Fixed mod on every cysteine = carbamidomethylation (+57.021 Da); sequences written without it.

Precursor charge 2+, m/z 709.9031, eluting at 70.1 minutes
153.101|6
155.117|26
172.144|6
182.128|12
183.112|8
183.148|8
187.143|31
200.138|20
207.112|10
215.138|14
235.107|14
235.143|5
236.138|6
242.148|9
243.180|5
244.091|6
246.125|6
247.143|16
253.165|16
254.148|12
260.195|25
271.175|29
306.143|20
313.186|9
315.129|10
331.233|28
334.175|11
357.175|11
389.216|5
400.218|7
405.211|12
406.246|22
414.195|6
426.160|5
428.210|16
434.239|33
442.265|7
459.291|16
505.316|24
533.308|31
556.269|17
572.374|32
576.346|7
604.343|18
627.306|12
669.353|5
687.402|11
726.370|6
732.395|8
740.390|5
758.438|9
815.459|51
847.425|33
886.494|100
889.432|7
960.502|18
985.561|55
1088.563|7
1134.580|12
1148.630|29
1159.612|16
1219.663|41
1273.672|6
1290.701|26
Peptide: KAAYVAGADLQALK [near certain, 99%]
PTMs: none
Calculated mass: 1417.7929 Da
Mass error: -0.9 ppm
Intensity explained: 79%
Cleavages seen: 12 of 13
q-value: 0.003
Peptide ends: one end was not made by the enzyme
Order not fixed by the main ion series: L13-K14
Matched peaks: y(9) = 886.494; y(10) = 985.561; y(8) = 815.459; y(12) = 1219.663; b(4) = 434.239; b(9) = 847.425; y(5) = 572.374; b(5) = 533.308; y(11) = 1148.630; b(3) = 271.175; y(3) = 331.233; y(13) = 1290.701; y(2) = 260.195; a(4) = 406.246; AAY internal = 306.143; b(2) = 200.138; b(10) = 960.502; b(6) = 604.343; y(4) = 459.291; ADLQ internal = 428.210; b(3)-H2O = 253.165; b(12) = 1159.612; AY internal = 235.107; AAYV internal = 405.211; b(3)-NH3 = 254.148; b(2)-H2O = 182.128; DLQ internal = 357.175; y(6) = 687.402; AYV internal = 334.175; AGAD internal = 315.129; AY-CO internal = 207.112; y(7) = 758.438; LQA internal = 313.186; LQ internal = 242.148; b(2)-NH3 = 183.112; b(8) = 732.395; a(6) = 576.346; y(4)-NH3 = 442.265; b(11) = 1088.563; GAD internal = 244.091; a(2) = 172.144; y(13)-NH3 = 1273.672; a(3) = 243.180

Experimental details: Digestion of the proteins employed trypsin. Tandem mass spectra were obtained on Q Exactive.